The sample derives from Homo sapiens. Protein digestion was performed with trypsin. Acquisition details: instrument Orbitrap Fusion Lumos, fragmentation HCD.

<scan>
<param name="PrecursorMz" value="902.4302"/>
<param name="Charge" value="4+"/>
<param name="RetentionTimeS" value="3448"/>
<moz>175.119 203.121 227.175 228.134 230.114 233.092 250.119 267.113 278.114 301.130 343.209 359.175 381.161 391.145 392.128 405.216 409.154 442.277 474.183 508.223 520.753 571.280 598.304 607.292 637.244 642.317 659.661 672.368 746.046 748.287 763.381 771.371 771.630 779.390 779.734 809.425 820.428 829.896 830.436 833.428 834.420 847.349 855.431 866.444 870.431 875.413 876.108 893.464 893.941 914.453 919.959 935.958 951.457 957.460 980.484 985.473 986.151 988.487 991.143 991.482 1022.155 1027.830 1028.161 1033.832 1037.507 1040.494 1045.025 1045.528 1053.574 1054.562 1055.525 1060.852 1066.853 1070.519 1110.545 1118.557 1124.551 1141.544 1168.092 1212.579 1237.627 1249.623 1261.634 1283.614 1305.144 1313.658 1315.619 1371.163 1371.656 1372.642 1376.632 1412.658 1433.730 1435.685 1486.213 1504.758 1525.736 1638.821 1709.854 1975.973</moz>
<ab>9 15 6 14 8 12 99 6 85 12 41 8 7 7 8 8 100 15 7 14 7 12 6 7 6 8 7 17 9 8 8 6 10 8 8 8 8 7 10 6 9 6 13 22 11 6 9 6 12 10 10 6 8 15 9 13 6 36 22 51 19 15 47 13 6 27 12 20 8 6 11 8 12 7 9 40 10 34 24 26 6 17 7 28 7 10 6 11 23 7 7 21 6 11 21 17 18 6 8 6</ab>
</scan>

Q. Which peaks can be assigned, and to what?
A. y1 +R = 175.119 | y3 +PA = 343.209 | y4 +V = 442.277 | y6 +TE = 672.368 | y7 +H = 809.425 | y7(2+) = 405.216 | y8 +G = 866.444 | y9 +C[Propionamide] = 1040.494 | y9(2+) = 520.753 | y10 +T = 1141.544 | y10(2+) = 571.280 | y11 +A = 1212.579 | y12 +A = 1283.614 | y12(2+) = 642.317 | y13 +E = 1412.658 | y14 +L = 1525.736 | y14(2+) = 763.381 | y15 +L = 1638.821 | y16 +A = 1709.854 | y16(2+) = 855.431 | y17(2+) +E = 919.959 | y18 +H = 1975.973 | y18(2+) = 988.487 | y19(2+) +I = 1045.025 | y20(2+) +F = 1118.557 | y20(3+) = 746.046 | y21(2+) +V = 1168.092 | y22(2+) +Y = 1249.623 | y22(3+) = 833.428 | y23(2+) +Q = 1313.658 | y23(3+) = 876.108 | y24(2+) +D = 1371.163 | y24(3+) = 914.453 | y25(2+) +E = 1435.685 | y25(3+) = 957.460 | y26(2+) +T = 1486.213 | y26(3+) = 991.143 | y27(3+) +Q = 1033.832 | y28(3+) +V = 1066.853 | y29(3+) +M = 1110.545 | b2 +NY = 278.114 | b3 +M = 409.154 | b4 +V = 508.223 | y23-NH3(2+) = 1305.144 | b3-H2O = 391.145 | b3-NH3 = 392.128 | a2 = 250.119 | a3 = 381.161 | int(LL) = 227.175 | int(VQ) = 228.134 | int(QT) = 230.114 | int(MVQ) = 359.175 | int(QTED) = 474.183 | y26(3+) M+1 = 991.482 | y19(2+) M+1 = 1045.528 | y24(2+) M+1 = 1371.656

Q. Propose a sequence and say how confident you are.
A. NYMVQTEDQYVFIHEALLEAATC[Propionamide]GHTEVPAR
Reliability: 0.90

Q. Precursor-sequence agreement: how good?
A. Error -0.1 ppm vs. calculated m/z 902.4303.

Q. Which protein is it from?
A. Receptor-type tyrosine-protein phosphatase F (PTPRF, P10586), residues 1588 to 1618.

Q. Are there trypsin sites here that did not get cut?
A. No missed cleavages.